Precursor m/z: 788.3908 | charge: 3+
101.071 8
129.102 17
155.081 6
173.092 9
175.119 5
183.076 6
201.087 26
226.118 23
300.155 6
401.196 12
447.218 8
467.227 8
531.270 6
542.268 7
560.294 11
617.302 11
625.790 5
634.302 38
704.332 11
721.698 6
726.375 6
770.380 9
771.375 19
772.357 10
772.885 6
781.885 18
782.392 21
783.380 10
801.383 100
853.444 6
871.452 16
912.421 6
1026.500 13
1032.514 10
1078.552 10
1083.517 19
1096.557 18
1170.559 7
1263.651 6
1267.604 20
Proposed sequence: EAVGEKKEPQPSGPQPSGGAGGGGGK
Probability: 90%
Alternatives: none
Formula: C98H159N31O37
Theoretical neutral mass: 2362.1513 Da
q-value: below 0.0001
Protein: Mitochondrial inner membrane m-AAA protease component AFG3L2 (Afg3l2, Q8JZQ2)
Observed mass: 2362.151 Da
Order not fixed by the main ion series: E1-A2, G4-E8, P9-Q10, P14-Q15, G18-K26
What each peak is: immonium Q (101.07); y1-18 (129.10); GP internal (155.08); a2 (173.09); b2-18 (183.08); b2 (201.09); PQ internal (226.12); b3 (300.16); y11^2 (401.20); PQPSG internal (467.23); y14^2 (542.27); y9 (617.30); y16-17^2 (625.79); y16^2 (634.30); y10 (704.33); y24^3 (721.70); b15-18^2 (772.89); b15^2 (781.89); prec-18^3 (782.39); y11-18 (783.38); y11 (801.38); b8-18 (853.44); b8 (871.45); y12-17 (912.42); y13 (1026.50); y23^2 (1032.51); b10-18 (1078.55); y14 (1083.52); b10 (1096.56); y15 (1170.56); y16 (1267.60)

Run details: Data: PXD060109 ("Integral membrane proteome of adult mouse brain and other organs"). The origin of the sample is Mus musculus. Sample details: genotype: wild type; material: lung; extract: integral membrane fraction (carbonate-extracted); time: adult. Peptides were generated by digestion with trypsin.